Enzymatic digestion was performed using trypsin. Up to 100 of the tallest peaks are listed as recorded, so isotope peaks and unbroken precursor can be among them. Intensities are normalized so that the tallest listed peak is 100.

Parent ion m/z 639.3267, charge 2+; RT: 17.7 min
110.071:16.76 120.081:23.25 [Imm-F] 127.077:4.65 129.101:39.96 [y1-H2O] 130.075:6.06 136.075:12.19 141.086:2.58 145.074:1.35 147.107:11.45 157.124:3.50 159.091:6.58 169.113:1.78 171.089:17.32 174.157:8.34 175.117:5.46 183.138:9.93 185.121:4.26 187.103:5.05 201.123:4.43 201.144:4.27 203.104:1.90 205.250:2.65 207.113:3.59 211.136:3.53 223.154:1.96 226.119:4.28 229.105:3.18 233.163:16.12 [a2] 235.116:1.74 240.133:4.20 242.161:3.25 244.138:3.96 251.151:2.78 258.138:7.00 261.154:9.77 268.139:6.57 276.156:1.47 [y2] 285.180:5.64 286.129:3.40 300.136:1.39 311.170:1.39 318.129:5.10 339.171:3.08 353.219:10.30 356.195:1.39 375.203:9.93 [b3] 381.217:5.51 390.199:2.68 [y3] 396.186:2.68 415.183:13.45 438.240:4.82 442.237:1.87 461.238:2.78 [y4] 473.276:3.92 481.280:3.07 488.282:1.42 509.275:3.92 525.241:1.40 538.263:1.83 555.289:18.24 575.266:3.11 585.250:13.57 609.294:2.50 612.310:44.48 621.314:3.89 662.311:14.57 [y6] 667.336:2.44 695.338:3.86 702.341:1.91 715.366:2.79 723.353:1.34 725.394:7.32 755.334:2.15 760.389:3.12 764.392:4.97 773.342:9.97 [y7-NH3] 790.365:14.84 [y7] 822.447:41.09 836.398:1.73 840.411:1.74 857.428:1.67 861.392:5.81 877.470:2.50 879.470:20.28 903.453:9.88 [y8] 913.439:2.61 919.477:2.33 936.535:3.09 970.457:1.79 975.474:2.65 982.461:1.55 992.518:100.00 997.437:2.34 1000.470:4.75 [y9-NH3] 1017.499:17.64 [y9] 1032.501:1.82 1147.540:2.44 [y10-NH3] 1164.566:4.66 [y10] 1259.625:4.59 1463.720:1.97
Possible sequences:
- IFNLQSNANEK, probability 99%
Chemical formula: C55H88N16O19 | Precursor mass error: -1.8 ppm | Cleavages seen: 8 of 10 | Order not fixed by the main ion series: S6-N7, E10-K11